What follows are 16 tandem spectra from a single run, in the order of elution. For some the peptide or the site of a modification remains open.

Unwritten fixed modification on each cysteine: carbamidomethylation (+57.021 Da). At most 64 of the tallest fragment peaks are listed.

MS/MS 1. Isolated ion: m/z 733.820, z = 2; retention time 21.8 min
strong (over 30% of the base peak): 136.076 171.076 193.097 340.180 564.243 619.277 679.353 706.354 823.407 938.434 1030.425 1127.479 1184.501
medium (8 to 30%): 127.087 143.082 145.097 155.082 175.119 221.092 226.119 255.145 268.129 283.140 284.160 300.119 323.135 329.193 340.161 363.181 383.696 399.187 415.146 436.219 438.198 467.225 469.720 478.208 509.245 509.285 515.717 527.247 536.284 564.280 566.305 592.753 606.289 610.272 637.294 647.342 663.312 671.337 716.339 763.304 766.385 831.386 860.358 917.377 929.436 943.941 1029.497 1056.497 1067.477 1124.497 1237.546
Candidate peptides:
- GPQGPP[Oxidation]GPP[Oxidation]GDDGMR: 75%
Identified fragments:
y1+	175.12
y3+	363.18
y4+	478.21
y7+	763.30
y8+	860.36
y9+	917.38
y10+	1030.43
y10++	515.72
y11+	1127.48
y11++	564.24
y12+	1184.50
y12++	592.75
b2+	155.08
b3+	283.14
b4+	340.16
b4-NH3+	323.14
a2+	127.09
a3+	255.15
int(GPP[Oxidation])	268.13
int(P[Oxidation]GPP[Oxidation]G)	438.20

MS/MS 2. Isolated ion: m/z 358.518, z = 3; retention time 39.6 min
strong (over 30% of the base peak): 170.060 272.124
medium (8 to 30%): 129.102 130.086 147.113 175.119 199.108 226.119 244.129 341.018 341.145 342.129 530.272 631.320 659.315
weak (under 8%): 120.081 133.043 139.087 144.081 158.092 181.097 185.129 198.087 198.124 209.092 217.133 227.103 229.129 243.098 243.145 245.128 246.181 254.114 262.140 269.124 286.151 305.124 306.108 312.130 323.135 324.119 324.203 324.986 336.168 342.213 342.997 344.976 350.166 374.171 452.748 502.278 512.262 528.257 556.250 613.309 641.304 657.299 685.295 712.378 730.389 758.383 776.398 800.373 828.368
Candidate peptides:
- [Carbamyl]-LPECREVK: 30%
Identified fragments:
y1+	147.11
y2+	246.18
b5++	350.17
b6+	828.37
y1-NH3+	130.09
a1+	129.10
a6+	800.37
imm(C(cam))	133.04

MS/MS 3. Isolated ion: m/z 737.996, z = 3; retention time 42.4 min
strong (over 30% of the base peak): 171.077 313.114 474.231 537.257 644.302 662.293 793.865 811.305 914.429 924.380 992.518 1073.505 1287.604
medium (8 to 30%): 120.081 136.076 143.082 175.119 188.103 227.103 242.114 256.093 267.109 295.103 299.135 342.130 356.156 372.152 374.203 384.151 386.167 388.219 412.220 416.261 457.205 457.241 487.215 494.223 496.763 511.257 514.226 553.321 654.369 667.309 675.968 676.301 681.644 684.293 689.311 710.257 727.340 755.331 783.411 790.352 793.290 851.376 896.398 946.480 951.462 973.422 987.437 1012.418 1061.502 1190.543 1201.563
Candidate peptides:
- YRCN[Deamidated]DTIPEDYETHQLR via the M+1 peak: 90%
Matched intensity: 21%
Backbone bonds with an ion: 11 of 16
Identified fragments:
y1+	175.12
y3+	416.26
y4+	553.32
y5+	654.37
y6+	783.41
y7+	946.48
y8+	1061.50
y9+	1190.54
y10+	1287.60
y10++	644.30
b5+	710.26
b6+	811.31
b6-H2O+	793.29
int(PED)	342.13
imm(Y)	136.08

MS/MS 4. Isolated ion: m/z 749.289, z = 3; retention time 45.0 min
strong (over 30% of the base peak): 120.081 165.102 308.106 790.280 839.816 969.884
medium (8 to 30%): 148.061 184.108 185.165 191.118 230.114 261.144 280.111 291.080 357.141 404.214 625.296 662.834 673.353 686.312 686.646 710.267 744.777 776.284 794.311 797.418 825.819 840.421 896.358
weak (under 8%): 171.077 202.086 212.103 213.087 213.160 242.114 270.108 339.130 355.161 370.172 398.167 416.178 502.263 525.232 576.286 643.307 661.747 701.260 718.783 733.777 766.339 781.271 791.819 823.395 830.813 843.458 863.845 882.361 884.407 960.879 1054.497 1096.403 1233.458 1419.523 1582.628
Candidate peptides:
- FCPDGSPSECHEHADCVLE: 90%
Matched intensity: 29%
Backbone bonds with an ion: 5 of 18
Peptide ends: one end was not made by the enzyme
Identified fragments:
y1+	148.06
y2+	261.14
y13+	1582.63
y13++	791.82
y15++	863.85
y17++	969.88
b2+	308.11
y17-H2O++	960.88
a2+	280.11
int(GSP)	242.11
int(PDG)	270.11
int(PDGS)	357.14
imm(F)	120.08

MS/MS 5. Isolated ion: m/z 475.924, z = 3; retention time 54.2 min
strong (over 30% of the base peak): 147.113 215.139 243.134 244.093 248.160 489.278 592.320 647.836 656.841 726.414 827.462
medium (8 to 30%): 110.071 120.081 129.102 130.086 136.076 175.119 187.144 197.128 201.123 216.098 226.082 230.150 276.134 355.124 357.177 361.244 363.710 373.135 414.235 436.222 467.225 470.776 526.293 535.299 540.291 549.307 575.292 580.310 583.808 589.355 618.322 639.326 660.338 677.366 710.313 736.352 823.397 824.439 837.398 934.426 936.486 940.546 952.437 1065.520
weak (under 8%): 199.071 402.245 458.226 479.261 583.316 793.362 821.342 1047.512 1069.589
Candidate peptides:
- LENELTHDIITK: 99%
Matched intensity: 71%
Backbone bonds with an ion: 11 of 11
Peptide ends: one end was not made by the enzyme
Identified fragments:
y1+	147.11
y2+	248.16
y3+	361.24
y5+	589.36
y6+	726.41
y6++	363.71
y7+	827.46
y7++	414.24
y8+	940.55
y8++	470.78
y9+	1069.59
y9++	535.30
y10++	592.32
y11++	656.84
b2+	243.13
b3+	357.18
b8+	952.44
b9+	1065.52
y1-H2O+	129.10
y1-NH3+	130.09
y2-H2O+	230.15
y9-H2O++	526.29
y10-H2O++	583.32
y10-NH3++	583.81
y11-H2O++	647.84
b8-H2O+	934.43
b9-H2O+	1047.51
a2+	215.14
int(EN-CO)	216.10
int(EN-H2O)	226.08
int(EN)	244.09
int(ENE-H2O)	355.12
int(ENE)	373.14
int(NELT)	458.23
int(LTHD)	467.23
int(HDII)	479.26
imm(H)	110.07

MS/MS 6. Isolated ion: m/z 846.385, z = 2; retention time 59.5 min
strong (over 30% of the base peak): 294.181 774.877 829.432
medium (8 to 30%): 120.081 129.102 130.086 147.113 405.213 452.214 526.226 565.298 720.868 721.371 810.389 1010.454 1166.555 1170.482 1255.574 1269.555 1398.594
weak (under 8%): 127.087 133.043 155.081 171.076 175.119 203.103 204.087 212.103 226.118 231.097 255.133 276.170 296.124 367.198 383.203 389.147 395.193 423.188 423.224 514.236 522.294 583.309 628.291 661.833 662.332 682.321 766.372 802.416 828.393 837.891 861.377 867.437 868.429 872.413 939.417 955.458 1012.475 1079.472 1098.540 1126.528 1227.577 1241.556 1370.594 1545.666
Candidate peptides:
- [Formyl]-DPERPGTSAACVEFK: 85%
Matched intensity: 59%
Backbone bonds with an ion: 10 of 14
Identified fragments:
y1+	147.11
y2+	294.18
y3+	423.22
y4+	522.29
y5+	682.32
y9+	1012.48
y11+	1166.56
y12++	661.83
y14++	774.88
b4+	526.23
b9+	939.42
b10+	1010.45
b11+	1170.48
b12+	1269.56
b13+	1398.59
b14+	1545.67
y1-H2O+	129.10
y1-NH3+	130.09
y2-H2O+	276.17
y3-H2O+	405.21
a12+	1241.56
a13+	1370.59
int(PG-CO)	127.09
int(PG)	155.08
int(PER)	383.20
int(CVE)	389.15
imm(F)	120.08
imm(C(cam))	133.04
y12++ 13C	662.33

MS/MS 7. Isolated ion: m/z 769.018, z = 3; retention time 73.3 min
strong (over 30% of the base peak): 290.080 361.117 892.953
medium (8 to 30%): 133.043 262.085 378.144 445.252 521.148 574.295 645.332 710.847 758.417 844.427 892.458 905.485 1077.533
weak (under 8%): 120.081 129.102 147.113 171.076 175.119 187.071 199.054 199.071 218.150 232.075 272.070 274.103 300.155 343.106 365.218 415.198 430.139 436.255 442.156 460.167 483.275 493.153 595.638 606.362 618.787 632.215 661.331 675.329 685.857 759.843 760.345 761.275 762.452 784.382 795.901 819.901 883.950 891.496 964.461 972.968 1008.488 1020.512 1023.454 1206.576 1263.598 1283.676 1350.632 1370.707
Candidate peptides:
- CEACPPGYSGPTHQ[Deamidated]GVGLAFAK: 99%
Matched intensity: 59%
Backbone bonds with an ion: 14 of 21
Identified fragments:
y1+	147.11
y2+	218.15
y3+	365.22
y4+	436.26
y6+	606.36
y8+	762.45
y9+	891.50
y13+	1283.68
y14+	1370.71
y14++	685.86
y16++	795.90
y17++	844.43
y18++	892.95
y19++	972.97
y20++	1008.49
b2+	290.08
b3+	361.12
b4+	521.15
y1-H2O+	129.10
y18-H2O++	883.95
y19-NH3++	964.46
b2-H2O+	272.07
b3-H2O+	343.11
a1+	133.04
a2+	262.09
a4+	493.15
int(Q[Deamidated]G)	187.07
int(AC)	232.08
int(PPGY)	415.20
imm(F)	120.08

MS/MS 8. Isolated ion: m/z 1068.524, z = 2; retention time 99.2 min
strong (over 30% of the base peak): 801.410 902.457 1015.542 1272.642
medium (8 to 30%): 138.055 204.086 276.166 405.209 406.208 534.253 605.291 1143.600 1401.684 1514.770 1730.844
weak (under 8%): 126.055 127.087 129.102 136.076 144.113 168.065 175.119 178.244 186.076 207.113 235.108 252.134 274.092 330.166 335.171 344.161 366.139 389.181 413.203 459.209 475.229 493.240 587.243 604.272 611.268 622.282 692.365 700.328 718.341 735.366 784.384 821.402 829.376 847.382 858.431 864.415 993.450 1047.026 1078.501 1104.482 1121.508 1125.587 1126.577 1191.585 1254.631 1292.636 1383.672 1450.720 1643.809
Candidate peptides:
- AYK[Carbamyl]SELEEQLTPVAEETR: 90%
Matched intensity: 81%
Backbone bonds with an ion: 15 of 17
Identified fragments:
y1+	175.12
y2+	276.17
y3+	405.21
y4+	534.25
y5+	605.29
y7+	801.41
y8+	902.46
y9+	1015.54
y10+	1143.60
y11+	1272.64
y12+	1401.68
y13+	1514.77
y14+	1643.81
y15+	1730.84
b2+	235.11
b3+	406.21
b4+	493.24
b5+	622.28
b6+	735.37
b7+	864.42
b8+	993.45
b9+	1121.51
y7-NH3+	784.38
y10-H2O+	1125.59
y10-NH3+	1126.58
y11-H2O+	1254.63
y12-H2O+	1383.67
b3-NH3+	389.18
b4-H2O+	475.23
b5-H2O+	604.27
b6-NH3+	718.34
b7-NH3+	847.38
b9-NH3+	1104.48
a2+	207.11
int(SEL)	330.17
int(YK[Carbamyl])	335.17
int(SELE)	459.21
imm(Y)	136.08

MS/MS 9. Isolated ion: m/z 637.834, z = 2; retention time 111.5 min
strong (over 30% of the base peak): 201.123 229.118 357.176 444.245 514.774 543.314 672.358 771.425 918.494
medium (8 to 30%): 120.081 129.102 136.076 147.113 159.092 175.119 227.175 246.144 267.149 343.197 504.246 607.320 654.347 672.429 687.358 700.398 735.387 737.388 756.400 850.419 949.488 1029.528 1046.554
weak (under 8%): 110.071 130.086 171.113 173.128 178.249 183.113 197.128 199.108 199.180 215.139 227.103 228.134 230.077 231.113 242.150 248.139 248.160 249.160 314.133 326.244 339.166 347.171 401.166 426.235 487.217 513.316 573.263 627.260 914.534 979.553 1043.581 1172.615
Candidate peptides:
- DLQFVEVTD[Dehydrated]VK: 75%
- DLQFVEVT[Dehydrated]DVK: 10%
Too few site-determining ions to place the modification firmly.
Identified fragments for the leading candidate:
y1+	147.11
y3+	343.20
y4+	444.25
y5+	543.31
y6+	672.36
y7+	771.43
y8+	918.49
y9+	1046.55
b2+	229.12
b3+	357.18
b4+	504.25
y1-H2O+	129.10
y1-NH3+	130.09
y4-H2O+	426.24
y6-H2O+	654.35
y9-NH3+	1029.53
y9-H2O++	514.77
b3-H2O+	339.17
b4-NH3+	487.22
a2+	201.12
int(LQ)	242.15
imm(F)	120.08

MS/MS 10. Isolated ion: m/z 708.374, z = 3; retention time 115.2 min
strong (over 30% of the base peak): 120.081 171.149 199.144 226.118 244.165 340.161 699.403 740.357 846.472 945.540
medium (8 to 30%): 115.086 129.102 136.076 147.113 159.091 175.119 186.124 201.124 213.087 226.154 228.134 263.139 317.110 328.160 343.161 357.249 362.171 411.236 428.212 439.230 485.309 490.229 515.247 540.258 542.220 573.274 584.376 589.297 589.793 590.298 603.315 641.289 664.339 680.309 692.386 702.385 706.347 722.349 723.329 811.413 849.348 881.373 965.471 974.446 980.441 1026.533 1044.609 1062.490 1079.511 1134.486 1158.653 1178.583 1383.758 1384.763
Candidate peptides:
- VVNN[Deamidated]SPQPQNVVFDVQIPK: 60%
- VVN[Deamidated]NSPQPQNVVFDVQIPK: 35%
Too few site-determining ions to place the modification firmly.
Identified fragments for the leading candidate:
y1+	147.11
y2+	244.17
y3+	357.25
y4+	485.31
y5+	584.38
y6+	699.40
y7+	846.47
y8+	945.54
y9+	1044.61
y10+	1158.65
y12+	1383.76
y12++	692.39
b2+	199.14
b4+	428.21
b5+	515.25
b7+	740.36
b9+	965.47
b10+	1079.51
b11+	1178.58
y1-H2O+	129.10
y2-H2O+	226.15
b7-H2O+	722.35
b7-NH3+	723.33
b10-NH3+	1062.49
a2+	171.15
int(PQ)	226.12
int(VQ)	228.13
int(NN[Deamidated]S)	317.11
int(PQN)	340.16
int(DVQ)	343.16
int(VFD)	362.17
int(PQNV)	439.23
int(FDVQ)	490.23
int(PQPQNV)	664.34
imm(F)	120.08
y12+ 13C	1384.76

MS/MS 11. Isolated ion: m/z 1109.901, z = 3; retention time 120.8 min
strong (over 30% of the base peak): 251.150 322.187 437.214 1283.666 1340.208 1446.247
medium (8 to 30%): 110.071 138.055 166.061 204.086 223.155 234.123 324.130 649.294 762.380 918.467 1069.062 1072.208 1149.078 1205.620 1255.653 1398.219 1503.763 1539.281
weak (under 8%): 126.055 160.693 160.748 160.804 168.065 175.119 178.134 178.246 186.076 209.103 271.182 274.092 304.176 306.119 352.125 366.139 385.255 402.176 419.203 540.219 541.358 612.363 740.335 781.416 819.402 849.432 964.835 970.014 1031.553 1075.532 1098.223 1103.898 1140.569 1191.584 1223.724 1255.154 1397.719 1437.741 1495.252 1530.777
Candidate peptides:
- LHADPDLGVLCPTGCQLQEALLQQERPIR: 99%
Matched intensity: 83%
Backbone bonds with an ion: 16 of 28
Peptide ends: one end was not made by the enzyme
Identified fragments:
y1+	175.12
y3+	385.26
y4+	541.36
y4++	271.18
y10+	1223.72
y10++	612.36
y16++	970.01
y18++	1069.06
y19++	1149.08
y20++	1205.62
y21++	1255.15
y22++	1283.67
y23++	1340.21
y24++	1397.72
y25++	1446.25
y26++	1503.76
y27++	1539.28
y28+++	1072.21
b2+	251.15
b3+	322.19
b4+	437.21
b6+	649.29
b7+	762.38
b8+	819.40
b9+	918.47
b10+	1031.55
b11+	1191.58
y19-NH3++	1140.57
y25-NH3++	1437.74
y26-NH3++	1495.25
y27-NH3++	1530.78
b3-H2O+	304.18
b4-H2O+	419.20
a2+	223.16
prec-H2O+++	1103.90
int(HA)	209.10
int(HAD)	324.13
imm(H)	110.07
y21++ 13C	1255.65
y24++ 13C	1398.22

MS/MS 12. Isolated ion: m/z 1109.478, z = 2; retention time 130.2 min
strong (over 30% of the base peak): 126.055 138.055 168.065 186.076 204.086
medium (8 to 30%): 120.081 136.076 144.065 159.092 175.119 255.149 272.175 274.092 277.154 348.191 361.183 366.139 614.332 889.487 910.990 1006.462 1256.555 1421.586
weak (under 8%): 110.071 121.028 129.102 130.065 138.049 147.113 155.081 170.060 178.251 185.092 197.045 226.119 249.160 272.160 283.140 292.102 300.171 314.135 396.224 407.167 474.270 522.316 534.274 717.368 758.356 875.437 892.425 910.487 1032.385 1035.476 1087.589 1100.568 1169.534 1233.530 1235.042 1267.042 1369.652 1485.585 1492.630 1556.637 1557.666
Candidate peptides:
- YLAWQAGM[Oxidation]DMCSAGWLADR: 60%
- YLAWQAGMDM[Oxidation]CSAGWLADR: 35%
Too few site-determining ions to place the modification firmly.
Identified fragments for the leading candidate:
y1+	175.12
y3+	361.18
y4+	474.27
y6+	717.37
y8+	875.44
y9+	1035.48
y13+	1485.59
y14+	1556.64
b2+	277.15
b3+	348.19
b4+	534.27
y13-CH4SO+	1421.59
y14-CH4SO+	1492.63
a2+	249.16
imm(Y)	136.08
imm(W)	159.09

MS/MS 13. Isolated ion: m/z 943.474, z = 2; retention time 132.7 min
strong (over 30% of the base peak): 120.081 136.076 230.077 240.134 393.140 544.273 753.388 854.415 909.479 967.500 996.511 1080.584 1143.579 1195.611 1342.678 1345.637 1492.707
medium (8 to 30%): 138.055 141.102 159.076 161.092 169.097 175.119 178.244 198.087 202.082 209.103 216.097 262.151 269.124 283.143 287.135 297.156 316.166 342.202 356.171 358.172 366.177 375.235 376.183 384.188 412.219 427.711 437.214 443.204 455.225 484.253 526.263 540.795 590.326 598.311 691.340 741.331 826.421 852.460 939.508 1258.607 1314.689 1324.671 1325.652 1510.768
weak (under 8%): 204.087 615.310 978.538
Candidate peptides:
- AHFSPSNIILDFPAAGSAA: 99%
Matched intensity: 61%
Backbone bonds with an ion: 11 of 18
Peptide ends: one end was not made by the enzyme
Identified fragments:
y2+	161.09
y5+	376.18
y7+	544.27
y8+	691.34
b2+	209.10
b3+	356.17
b4+	443.20
b7+	741.33
b8+	854.42
b9+	967.50
b9++	484.25
b10+	1080.58
b10++	540.80
b11+	1195.61
b11++	598.31
b12+	1342.68
b14+	1510.77
y4-H2O+	287.14
y5-H2O+	358.17
y7-H2O+	526.26
b12-H2O+	1324.67
b12-NH3+	1325.65
a8+	826.42
a9+	939.51
a12+	1314.69
int(PA-CO)	141.10
int(SA)	159.08
int(PA)	169.10
int(AGS-H2O)	198.09
int(SN)	202.08
int(AGS)	216.10
int(PAA)	240.13
int(PAAG)	297.16
int(FPA)	316.17
int(ILD)	342.20
int(PAAGS)	384.19
int(PSNI)	412.22
int(PAAGSA)	455.23
imm(F)	120.08

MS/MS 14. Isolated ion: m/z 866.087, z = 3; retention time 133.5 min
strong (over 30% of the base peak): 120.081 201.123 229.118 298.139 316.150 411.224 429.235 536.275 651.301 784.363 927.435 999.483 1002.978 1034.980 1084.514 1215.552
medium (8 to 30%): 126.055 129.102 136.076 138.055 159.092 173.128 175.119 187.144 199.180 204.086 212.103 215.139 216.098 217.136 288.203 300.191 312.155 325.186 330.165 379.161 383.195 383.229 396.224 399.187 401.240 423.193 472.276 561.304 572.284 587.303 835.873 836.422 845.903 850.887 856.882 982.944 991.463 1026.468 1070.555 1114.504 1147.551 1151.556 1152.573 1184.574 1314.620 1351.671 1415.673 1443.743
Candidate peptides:
- VESLVSQYFQTVTDYGKDLM[Oxidation]EK: 99%
Matched intensity: 74%
Backbone bonds with an ion: 16 of 21
Peptide ends: one end was not made by the enzyme
Identified fragments:
y3+	423.19
y4+	536.28
y5+	651.30
y7+	836.42
y8+	999.48
y9+	1114.50
y10+	1215.55
y11+	1314.62
y12+	1415.67
y14++	845.90
y15++	927.44
y16++	991.46
y17++	1034.98
y18++	1084.51
y20++	1184.57
b2+	229.12
b3+	316.15
b4+	429.24
y1-H2O+	129.10
y4-CH4SO+	472.28
y5-CH4SO+	587.30
y10-CH4SO+	1151.56
y12-CH4SO+	1351.67
y16-NH3++	982.94
y17-CH4SO++	1002.98
y17-NH3++	1026.47
y20-CH4SO++	1152.57
b3-H2O+	298.14
b4-H2O+	411.22
a2+	201.12
a4+	401.24
int(SQ)	216.10
int(SLV)	300.19
int(ESL-H2O)	312.16
int(ESL)	330.17
int(SQY)	379.16
imm(F)	120.08
imm(Y)	136.08

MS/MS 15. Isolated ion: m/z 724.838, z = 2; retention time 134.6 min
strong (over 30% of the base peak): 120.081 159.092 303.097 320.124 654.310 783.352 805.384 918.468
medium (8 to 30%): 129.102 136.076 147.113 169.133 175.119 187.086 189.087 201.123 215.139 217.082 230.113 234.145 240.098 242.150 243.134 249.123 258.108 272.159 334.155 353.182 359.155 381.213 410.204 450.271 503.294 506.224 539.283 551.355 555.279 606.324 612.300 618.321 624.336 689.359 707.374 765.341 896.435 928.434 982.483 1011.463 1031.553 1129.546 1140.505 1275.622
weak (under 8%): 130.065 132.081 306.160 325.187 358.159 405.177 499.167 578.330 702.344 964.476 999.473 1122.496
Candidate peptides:
- EQLGPVTQEFWD: 85%
Matched intensity: 33%
Backbone bonds with an ion: 4 of 11
Peptide ends: one end was not made by the enzyme
Identified fragments:
y2+	320.12
b2+	258.11
b6+	624.34
b9+	982.48
b10+	1129.55
b2-H2O+	240.10
b3-H2O+	353.18
b4-H2O+	410.20
b6-H2O+	606.32
b7-H2O+	707.37
b9-H2O+	964.48
a2+	230.11
int(TQE)	359.16
int(QEF)	405.18
int(TQEF)	506.22
int(PVTQE)	555.28
int(PVTQEF)	702.34
imm(F)	120.08
imm(W)	159.09

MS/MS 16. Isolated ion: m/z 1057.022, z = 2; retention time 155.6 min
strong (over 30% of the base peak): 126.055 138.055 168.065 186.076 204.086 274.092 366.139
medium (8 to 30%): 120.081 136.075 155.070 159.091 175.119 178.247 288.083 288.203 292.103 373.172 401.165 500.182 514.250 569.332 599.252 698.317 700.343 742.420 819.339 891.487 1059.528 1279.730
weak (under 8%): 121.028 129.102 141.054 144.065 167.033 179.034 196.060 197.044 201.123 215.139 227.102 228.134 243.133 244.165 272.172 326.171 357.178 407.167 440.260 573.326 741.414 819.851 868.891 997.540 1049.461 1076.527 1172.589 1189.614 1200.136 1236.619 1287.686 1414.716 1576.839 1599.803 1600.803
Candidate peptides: unassigned

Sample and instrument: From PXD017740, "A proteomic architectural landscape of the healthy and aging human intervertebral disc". The biological material was derived from Homo sapiens. Sample conditions: material: intervertebral disc; extract: 4M guanidine hydrochloride extract, tryptic peptides; fraction: high pH reversed-phase fraction 2. Proteolytic enzyme: trypsin. Fragmentation: HCD; instrument: Orbitrap Fusion Lumos.